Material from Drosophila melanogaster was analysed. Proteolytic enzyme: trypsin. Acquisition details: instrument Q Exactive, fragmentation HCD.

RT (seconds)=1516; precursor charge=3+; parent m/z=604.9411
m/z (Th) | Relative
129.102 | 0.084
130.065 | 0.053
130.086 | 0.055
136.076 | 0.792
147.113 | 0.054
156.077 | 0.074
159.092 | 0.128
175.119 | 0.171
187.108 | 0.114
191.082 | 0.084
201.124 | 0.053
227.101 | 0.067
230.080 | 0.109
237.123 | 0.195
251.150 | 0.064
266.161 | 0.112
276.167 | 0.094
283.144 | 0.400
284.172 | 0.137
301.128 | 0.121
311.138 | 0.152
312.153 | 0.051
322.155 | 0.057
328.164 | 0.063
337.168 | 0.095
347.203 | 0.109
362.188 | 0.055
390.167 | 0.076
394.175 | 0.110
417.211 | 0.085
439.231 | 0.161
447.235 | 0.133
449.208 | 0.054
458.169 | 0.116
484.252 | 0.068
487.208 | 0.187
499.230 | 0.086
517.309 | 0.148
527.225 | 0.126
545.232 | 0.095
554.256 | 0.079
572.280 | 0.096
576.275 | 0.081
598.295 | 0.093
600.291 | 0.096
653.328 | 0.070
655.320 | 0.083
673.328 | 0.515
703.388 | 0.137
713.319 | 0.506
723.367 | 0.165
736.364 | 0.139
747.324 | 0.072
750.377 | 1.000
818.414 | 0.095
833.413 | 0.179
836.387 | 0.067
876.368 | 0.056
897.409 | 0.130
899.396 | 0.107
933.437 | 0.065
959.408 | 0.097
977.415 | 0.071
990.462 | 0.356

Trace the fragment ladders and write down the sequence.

Precursor: m/z 604.9411; charge: 3+; neutral mass: 1811.801 Da.

y ions read from the C-terminal end; the starting point is water plus a proton (19.018):
y1 147.113: +128.095 = K
y2 284.172: +137.059 = H
y3 447.235: +163.063 = Y
y4 576.275: +129.040 = E
y5 673.328: +97.053 = P
y6 836.387: +163.059 = Y
Delta (MH+ - last y): 976.42 = an unassigned stretch

b series read N-terminus first; origin at a proton (1.007):
b ion 487.208: +486.201 = an unassigned stretch
b ion 600.291: +113.083 = L/I
b ion 747.324: +147.033 = M(+15.99)
b ion 876.368: +129.044 = E
b ion 977.415: +101.047 = T

The steps fix (486.201 Da)LM[Oxidation]ETYPEYHK, where a mass stands for residues that they leave open. L = Leu or Ile.

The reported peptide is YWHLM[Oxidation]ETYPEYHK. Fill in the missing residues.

YWH accounts for the 486.201 gap (calc. 486.202).
The peptide's calculated mass is 1811.798 Da.

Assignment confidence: confident
Identified fragments: 129.102 = y1-H2O, 130.086 = y1-NH3, 136.076 = Y immonium, 147.113 = y1, 159.092 = W immonium, 266.161 = y2-H2O, 284.172 = y2, 322.155 = a2, 328.164 = y5-H2O++, 337.168 = y5++, 390.167 = LM[Oxidation]E internal, 447.235 = y3, 487.208 = b3, 527.225 = HLM[Oxidation]E internal, 576.275 = y4, 600.291 = b4, 655.320 = y5-H2O, 673.328 = y5, 747.324 = b5, 836.387 = y6, 876.368 = b6, 959.408 = b7-H2O, 977.415 = b7